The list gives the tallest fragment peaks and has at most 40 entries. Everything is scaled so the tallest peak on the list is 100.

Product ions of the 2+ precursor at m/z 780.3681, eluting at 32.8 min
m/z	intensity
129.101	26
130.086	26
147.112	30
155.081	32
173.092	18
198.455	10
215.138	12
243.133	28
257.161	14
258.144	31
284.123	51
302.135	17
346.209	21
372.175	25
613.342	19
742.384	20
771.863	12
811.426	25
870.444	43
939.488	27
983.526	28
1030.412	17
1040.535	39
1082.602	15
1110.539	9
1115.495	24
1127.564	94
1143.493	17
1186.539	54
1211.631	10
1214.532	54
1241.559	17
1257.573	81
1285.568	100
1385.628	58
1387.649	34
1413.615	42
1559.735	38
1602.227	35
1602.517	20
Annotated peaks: no ion series assigned
Interpretation: not identified
Observed mass: 1558.722 Da

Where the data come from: Derived from Schistosoma mansoni. The sample: material: esophageal fragment of adult worm; time: adult, 45 days after mouse infection. Digestion of the proteins employed trypsin. MS used: Q Exactive HF.